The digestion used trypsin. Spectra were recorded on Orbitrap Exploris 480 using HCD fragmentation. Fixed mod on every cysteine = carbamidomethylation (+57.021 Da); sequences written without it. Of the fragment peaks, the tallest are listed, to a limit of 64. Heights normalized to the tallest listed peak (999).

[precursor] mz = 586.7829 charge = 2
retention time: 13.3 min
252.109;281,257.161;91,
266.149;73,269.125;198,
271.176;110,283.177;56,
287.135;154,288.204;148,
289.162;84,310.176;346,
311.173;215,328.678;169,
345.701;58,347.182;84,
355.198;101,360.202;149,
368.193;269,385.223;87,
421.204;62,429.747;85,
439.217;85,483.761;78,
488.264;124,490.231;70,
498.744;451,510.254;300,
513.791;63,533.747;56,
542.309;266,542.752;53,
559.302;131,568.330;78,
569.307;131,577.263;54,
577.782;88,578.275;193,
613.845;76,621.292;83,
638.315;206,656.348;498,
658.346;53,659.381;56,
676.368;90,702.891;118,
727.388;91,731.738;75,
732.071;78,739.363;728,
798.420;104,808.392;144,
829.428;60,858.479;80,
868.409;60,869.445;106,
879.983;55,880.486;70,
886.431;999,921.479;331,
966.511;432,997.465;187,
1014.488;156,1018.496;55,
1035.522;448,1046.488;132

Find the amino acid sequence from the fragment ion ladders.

The uncharged mass of the precursor at m/z 586.7829 (2+) is 1171.551 Da.

Here is the y series, read from the C-terminus and starting from water plus a proton (19.018):
y2 310.176: +291.158 = possibly K + Y
y3 439.217: +129.041 = E
y4 510.254: +71.037 = A
y5 638.315: +128.061 = Q
y6 739.363: +101.048 = T
y7 886.431: +147.068 = F
y8 1014.488: +128.057 = Q
Last y ion to whole peptide (MH+): 158.07 = possibly A + S, or G + T

Putting the steps together: <158.07>QFTQAE<291.158>. This is not a full sequence.

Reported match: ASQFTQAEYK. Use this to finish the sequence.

158.07: AS, 158.069 by calculation
291.158: YK, 291.158 by calculation
Its calculated mass is 1171.551 Da, and the precursor gives 1171.551.

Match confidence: confident
Peak annotations:
269.125  b_3-H2O
287.135  b_3
310.176  y_2
421.204  y_3-H2O
439.217  y_3
498.744  y_8-H2O++
510.254  y_4
542.752  y_9-NH3++
577.782  prec-H2O++
578.275  prec-NH3++
621.292  y_5-NH3
638.315  y_5
739.363  y_6
886.431  y_7
997.465  y_8-NH3
1014.488  y_8